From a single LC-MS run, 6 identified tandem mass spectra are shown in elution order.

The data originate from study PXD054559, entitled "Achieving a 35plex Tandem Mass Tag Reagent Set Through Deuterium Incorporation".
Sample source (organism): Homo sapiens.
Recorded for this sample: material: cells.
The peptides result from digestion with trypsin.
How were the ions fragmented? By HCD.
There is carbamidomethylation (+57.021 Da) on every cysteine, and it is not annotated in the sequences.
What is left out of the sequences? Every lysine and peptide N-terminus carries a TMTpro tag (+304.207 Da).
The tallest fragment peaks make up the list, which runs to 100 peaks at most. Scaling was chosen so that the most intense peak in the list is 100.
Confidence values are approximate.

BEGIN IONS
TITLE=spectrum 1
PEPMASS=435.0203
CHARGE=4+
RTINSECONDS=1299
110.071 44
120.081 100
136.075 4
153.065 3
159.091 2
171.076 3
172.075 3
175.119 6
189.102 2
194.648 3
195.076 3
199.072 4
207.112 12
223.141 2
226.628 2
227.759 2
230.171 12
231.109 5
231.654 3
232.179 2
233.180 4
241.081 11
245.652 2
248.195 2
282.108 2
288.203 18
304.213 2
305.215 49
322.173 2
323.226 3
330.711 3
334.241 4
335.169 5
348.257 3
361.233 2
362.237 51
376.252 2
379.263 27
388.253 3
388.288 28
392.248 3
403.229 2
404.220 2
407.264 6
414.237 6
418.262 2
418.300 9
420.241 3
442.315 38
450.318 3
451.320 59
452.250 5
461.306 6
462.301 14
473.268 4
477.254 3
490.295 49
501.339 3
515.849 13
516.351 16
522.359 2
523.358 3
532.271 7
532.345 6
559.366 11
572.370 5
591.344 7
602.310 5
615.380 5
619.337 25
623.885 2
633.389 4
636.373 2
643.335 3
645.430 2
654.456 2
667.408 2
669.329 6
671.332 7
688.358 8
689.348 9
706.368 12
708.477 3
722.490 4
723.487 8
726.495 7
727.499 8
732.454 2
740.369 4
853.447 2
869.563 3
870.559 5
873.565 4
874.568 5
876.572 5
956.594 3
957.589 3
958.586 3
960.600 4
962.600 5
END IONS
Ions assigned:
- 451.320: y1
- 442.315: y2(2+)
- 515.849: y3(2+)
- 559.366: y4(2+)
- 623.885: y5(2+)
- 362.237: b1
- 490.295: b2
- 619.337: b3
- 706.368: b4
- 853.447: b5
- 473.268: b2-NH3
- 602.310: b3-NH3
- 688.358: b4-H2O
- 689.348: b4-NH3
- 334.241: a1
- 462.301: a2
- 591.344: a3
- 667.408: internal-SFK
- 120.081: F immonium
- 305.215: whole tag
- 516.351: y3(2+) M+1
Best hit: GQESFKK at M+1
Estimated probability: 99%
From protein: Nucleophosmin (NPM1, P06748)

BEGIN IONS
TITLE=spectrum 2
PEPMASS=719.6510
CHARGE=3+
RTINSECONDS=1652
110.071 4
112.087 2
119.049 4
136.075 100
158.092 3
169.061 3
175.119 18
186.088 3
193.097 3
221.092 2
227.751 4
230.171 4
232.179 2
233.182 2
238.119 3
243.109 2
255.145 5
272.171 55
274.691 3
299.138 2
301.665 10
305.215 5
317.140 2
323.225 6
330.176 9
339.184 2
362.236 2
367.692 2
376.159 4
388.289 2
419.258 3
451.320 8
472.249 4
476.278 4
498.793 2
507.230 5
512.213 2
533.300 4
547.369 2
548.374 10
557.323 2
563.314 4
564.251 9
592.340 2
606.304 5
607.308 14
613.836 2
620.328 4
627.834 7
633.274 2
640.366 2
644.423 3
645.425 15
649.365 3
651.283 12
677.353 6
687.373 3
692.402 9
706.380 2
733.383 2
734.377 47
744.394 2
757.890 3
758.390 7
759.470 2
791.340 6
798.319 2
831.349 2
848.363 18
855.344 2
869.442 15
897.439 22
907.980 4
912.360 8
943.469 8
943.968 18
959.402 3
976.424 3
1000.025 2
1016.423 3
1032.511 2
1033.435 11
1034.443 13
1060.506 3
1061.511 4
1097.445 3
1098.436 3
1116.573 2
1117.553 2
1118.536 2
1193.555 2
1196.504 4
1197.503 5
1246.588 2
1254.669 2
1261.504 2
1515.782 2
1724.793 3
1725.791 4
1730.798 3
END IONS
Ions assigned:
- 175.119: y1
- 507.230: y4
- 564.251: y5
- 651.283: y6
- 798.319: y7
- 855.344: y8
- 912.360: y9
- 1097.445: y11
- 362.236: b1
- 419.258: b2
- 476.278: b3
- 533.300: b4
- 620.328: b5
- 677.353: b6
- 734.377: b7
- 897.439: b8
- 1060.506: b9
- 158.092: y1-NH3
- 376.159: y2-NH3
- 633.274: y6-H2O
- 317.140: y6-H2O(2+)
- 791.340: y8-CH4SO
- 848.363: y9-CH4SO
- 976.424: y10-CH4SO
- 1196.504: y12-CH4SO
- 592.340: a5
- 706.380: a7
- 869.442: a8
- 1032.511: a9
- 243.109: internal-GQG
- 512.213: internal-YYGQ
- 112.087: R-NH3 immonium
- 136.075: Y immonium
- 305.215: whole tag
- 1197.503: y12-CH4SO M+1
Best hit: GGGGSGGYYGQGGM(ox)SGGGW(diox)R
Estimated probability: 90%
From protein: Heterogeneous nuclear ribonucleoprotein H3 (HNRNPH3, P31942)

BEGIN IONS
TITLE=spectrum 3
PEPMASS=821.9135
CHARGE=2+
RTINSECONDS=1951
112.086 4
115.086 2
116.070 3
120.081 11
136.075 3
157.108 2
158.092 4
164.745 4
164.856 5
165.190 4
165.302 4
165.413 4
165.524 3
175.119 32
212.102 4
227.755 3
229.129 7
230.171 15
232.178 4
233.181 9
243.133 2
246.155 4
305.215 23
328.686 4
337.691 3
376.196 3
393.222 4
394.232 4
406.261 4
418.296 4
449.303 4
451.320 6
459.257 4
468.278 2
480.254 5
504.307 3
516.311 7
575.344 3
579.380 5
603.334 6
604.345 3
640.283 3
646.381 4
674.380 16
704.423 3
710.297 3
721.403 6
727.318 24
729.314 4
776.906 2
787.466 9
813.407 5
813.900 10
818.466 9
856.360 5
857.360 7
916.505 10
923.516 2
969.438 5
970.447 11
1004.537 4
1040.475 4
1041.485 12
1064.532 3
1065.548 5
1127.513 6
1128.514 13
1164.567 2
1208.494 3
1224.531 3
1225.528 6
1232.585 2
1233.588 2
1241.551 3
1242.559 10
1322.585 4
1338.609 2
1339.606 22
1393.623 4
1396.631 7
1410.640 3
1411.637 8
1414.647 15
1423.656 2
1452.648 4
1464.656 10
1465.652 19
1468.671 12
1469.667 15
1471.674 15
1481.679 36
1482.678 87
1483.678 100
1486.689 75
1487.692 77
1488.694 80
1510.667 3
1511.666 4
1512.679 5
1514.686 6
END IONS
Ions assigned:
- 175.119: y1
- 246.155: y2
- 393.222: y3
- 480.254: y4
- 640.283: y5
- 727.318: y6
- 856.360: y7
- 969.438: y8
- 1040.475: y9
- 1127.513: y10
- 1241.551: y11
- 516.311: b2
- 603.334: b3
- 674.380: b4
- 787.466: b5
- 916.505: b6
- 157.108: y1-H2O
- 158.092: y1-NH3
- 229.129: y2-NH3
- 376.196: y3-NH3
- 710.297: y6-NH3
- 1224.531: y11-NH3
- 1232.585: b9-H2O
- 1233.588: b9-NH3
- 575.344: a3
- 646.381: a4
- 813.407: precursor-NH3(2+)
- 112.086: R-NH3 immonium
- 120.081: F immonium
- 305.215: whole tag
Best hit: PNSALESCSFAR
Estimated probability: 99%
From protein: Ran GTPase-activating protein 1 (RANGAP1, P46060)

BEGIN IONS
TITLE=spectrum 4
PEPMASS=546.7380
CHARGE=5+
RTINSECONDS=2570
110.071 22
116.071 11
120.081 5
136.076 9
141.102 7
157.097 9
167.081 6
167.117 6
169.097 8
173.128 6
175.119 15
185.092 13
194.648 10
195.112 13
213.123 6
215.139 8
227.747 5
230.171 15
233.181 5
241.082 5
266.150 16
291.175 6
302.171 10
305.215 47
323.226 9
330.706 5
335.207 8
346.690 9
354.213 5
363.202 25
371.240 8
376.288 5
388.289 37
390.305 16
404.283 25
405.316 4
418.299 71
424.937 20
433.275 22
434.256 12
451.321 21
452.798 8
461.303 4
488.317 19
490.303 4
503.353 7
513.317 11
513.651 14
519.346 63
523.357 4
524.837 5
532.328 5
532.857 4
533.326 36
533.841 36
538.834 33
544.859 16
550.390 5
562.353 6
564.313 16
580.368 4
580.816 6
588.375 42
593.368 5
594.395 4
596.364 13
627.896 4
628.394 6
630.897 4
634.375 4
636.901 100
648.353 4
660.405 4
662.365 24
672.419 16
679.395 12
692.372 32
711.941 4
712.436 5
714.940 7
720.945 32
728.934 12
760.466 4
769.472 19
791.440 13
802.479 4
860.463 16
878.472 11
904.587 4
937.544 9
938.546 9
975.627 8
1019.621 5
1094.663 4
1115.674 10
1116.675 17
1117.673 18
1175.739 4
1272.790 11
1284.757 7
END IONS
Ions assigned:
- 175.119: y1
- 371.240: y3
- 904.587: y5
- 452.798: y5(2+)
- 975.627: y6
- 488.317: y6(2+)
- 544.859: y7(2+)
- 1175.739: y8
- 588.375: y8(2+)
- 1272.790: y9
- 636.901: y9(2+)
- 424.937: y9(3+)
- 672.419: y10(2+)
- 720.945: y11(2+)
- 769.472: y12(2+)
- 513.317: y12(3+)
- 404.283: b1
- 533.326: b2
- 662.365: b3
- 1094.663: b4
- 596.364: b5(2+)
- 728.934: b8(2+)
- 354.213: y3-NH3
- 627.896: y9-H2O(2+)
- 628.394: y9-NH3(2+)
- 711.941: y11-H2O(2+)
- 712.436: y11-NH3(2+)
- 760.466: y12-H2O(2+)
- 538.834: b4-H2O(2+)
- 376.288: a1
- 634.375: a3
- 266.150: internal-PPA
- 363.202: internal-PPPA
- 305.215: whole tag
- 513.651: y12(3+) M+1
Best hit: VEEKPPPAPSIATKPVR at M+1
Estimated probability: 99%
From protein: Protein PRRC2C (PRRC2C, Q9Y520)

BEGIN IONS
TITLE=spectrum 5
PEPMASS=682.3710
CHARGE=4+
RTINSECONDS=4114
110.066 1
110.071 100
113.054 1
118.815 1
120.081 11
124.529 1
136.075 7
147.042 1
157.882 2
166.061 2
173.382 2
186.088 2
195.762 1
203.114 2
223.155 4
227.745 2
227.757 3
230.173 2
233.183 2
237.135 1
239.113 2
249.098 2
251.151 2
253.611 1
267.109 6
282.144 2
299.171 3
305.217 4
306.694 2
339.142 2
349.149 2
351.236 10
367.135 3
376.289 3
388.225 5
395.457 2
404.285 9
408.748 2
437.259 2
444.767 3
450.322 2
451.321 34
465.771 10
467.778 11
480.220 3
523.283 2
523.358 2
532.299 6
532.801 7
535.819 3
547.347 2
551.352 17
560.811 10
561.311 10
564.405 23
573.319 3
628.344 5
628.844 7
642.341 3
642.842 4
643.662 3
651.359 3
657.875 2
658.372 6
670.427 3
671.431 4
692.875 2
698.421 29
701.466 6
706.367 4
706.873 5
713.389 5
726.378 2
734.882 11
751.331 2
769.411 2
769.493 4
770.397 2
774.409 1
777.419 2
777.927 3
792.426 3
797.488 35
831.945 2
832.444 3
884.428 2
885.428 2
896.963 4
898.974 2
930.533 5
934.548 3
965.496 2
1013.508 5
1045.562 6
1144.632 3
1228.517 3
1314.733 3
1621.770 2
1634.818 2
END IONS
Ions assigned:
- 451.321: y1
- 564.405: y2
- 701.466: y3
- 351.236: y3(2+)
- 408.748: y4(2+)
- 437.259: y5(2+)
- 930.533: y6
- 465.771: y6(2+)
- 1045.562: y7
- 523.283: y7(2+)
- 1144.632: y8
- 1314.733: y10
- 657.875: y10(2+)
- 831.945: y13(2+)
- 643.662: y15(3+)
- 404.285: b1
- 551.352: b2
- 698.421: b3
- 797.488: b4
- 934.548: b5
- 467.778: b5(2+)
- 532.299: b6(2+)
- 560.811: b7(2+)
- 642.341: b8(2+)
- 706.367: b9(2+)
- 734.882: b10(2+)
- 713.389: y11-NH3(2+)
- 832.444: b12-NH3(2+)
- 376.289: a1
- 523.358: a2
- 670.427: a3
- 769.493: a4
- 186.088: internal-QG
- 223.155: internal-HI-CO
- 237.135: internal-VH
- 239.113: internal-HE-CO
- 249.098: internal-HE-H2O
- 251.151: internal-HI
- 267.109: internal-HE
- 299.171: internal-QGL
- 349.149: internal-GYQ
- 367.135: internal-GGDH
- 110.071: H immonium
- 120.081: F immonium
- 136.075: Y immonium
- 305.217: whole tag
- 532.801: b6(2+) M+1
- 561.311: b7(2+) M+1
- 642.842: b8(2+) M+1
- 658.372: y10(2+) M+1
- 671.431: a3 M+1
- 706.873: b9(2+) M+1
Best hit: VFFVHEGYQGLVDGGDHIK at M+1
Estimated probability: 90%
From protein: ATP-dependent 6-phosphofructokinase, muscle type (PFKM, P08237)

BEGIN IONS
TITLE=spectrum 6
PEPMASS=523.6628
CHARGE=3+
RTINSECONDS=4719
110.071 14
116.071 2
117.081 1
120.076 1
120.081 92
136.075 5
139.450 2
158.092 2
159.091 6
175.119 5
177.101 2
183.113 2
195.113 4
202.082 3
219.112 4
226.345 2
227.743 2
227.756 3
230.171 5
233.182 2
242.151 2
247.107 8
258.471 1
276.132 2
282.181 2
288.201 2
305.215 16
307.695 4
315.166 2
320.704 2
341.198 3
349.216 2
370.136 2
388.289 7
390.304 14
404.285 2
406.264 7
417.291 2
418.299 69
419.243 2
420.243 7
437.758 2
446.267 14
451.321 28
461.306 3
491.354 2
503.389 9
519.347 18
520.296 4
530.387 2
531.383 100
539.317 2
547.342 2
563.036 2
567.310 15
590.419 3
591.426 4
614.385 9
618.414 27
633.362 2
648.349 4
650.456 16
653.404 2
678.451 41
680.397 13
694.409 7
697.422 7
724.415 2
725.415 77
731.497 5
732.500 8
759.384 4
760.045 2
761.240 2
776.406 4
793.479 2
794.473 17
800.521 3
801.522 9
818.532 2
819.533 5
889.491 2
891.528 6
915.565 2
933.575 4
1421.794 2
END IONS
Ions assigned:
- 451.321: y1
- 614.385: y2
- 307.695: y2(2+)
- 697.422: y3
- 349.216: y3(2+)
- 794.473: y4
- 891.528: y5
- 446.267: y5(2+)
- 418.299: b1
- 531.383: b2
- 678.451: b3
- 680.397: y3-NH3
- 437.758: y5-NH3(2+)
- 390.304: a1
- 503.389: a2
- 650.456: a3
- 195.113: internal-PP
- 219.112: internal-T(-h2o)Y-CO
- 247.107: internal-T(-h2o)Y
- 120.081: F immonium
- 136.075: Y immonium
- 305.215: whole tag
Best hit: LLFPPT(-h2o)YK
Estimated probability: 90%
From protein: Inositol polyphosphate 5-phosphatase K (INPP5K, Q9BT40)